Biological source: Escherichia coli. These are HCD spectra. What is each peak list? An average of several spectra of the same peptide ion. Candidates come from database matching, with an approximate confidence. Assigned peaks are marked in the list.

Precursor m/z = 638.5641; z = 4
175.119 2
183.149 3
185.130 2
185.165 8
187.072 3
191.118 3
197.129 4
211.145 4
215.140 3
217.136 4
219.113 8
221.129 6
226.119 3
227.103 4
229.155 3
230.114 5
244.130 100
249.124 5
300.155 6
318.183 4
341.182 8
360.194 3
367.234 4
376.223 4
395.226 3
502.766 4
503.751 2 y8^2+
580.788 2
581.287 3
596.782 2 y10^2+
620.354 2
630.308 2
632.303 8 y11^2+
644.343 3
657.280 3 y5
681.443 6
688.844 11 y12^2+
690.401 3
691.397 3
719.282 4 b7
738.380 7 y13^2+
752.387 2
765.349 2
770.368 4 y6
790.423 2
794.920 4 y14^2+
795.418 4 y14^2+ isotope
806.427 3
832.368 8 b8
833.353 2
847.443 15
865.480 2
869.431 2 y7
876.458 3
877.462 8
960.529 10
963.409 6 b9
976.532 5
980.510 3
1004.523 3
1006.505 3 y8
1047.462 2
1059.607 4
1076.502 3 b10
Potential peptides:
#1 SDKSADDLMLVLAADHVIHDEEK	99%
Modified residues: none | Calculated mass: 2550.2272 Da | Intensity explained: 19% | Bonds covered: 11 of 22 | Residues whose order the peaks leave open: S1-D7, A14-D15, H19-K23